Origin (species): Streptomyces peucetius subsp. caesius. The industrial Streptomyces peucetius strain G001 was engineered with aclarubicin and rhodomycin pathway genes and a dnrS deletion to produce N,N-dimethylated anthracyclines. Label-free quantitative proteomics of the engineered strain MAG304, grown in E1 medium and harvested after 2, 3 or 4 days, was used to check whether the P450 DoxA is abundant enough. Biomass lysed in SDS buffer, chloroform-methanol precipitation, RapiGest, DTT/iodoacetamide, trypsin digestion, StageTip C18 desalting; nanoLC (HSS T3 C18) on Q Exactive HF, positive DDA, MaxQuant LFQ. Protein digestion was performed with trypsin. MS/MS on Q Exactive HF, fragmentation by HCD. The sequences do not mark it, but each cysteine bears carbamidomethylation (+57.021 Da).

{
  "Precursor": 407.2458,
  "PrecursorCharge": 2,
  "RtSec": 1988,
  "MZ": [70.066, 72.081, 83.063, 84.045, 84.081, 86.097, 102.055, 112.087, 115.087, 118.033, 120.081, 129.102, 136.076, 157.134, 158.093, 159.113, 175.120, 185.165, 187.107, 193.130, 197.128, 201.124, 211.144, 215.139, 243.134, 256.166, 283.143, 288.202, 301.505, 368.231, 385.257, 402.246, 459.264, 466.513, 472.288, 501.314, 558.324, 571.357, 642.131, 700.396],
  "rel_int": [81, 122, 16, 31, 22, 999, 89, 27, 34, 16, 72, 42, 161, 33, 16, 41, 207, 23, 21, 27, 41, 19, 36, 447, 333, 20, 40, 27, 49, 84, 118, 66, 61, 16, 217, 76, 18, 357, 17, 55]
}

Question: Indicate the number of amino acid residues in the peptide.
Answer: The peptide is 7 residues long.

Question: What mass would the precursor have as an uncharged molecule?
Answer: The calculation (m/z − 1.00728) × 2 returns 812.477 Da.

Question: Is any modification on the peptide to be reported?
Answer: No modification to report.

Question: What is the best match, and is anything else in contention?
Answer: LEVSPLR, probability 99%

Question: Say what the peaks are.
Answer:
70.066 → immonium P
72.081 → immonium V
84.045 → immonium E-H2O
86.097 → immonium L/I
102.055 → immonium E
112.087 → immonium R-NH3
158.093 → y1-NH3+
159.113 → VS-CO internal
175.120 → y1+
187.107 → VS internal
211.144 → PL internal
215.139 → a2+
243.134 → b2+
288.202 → y2+
368.231 → y3-NH3+
385.257 → y3+
472.288 → y4+
571.357 → y5+
700.396 → y6+

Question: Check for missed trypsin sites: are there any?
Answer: Missed cleavages: none.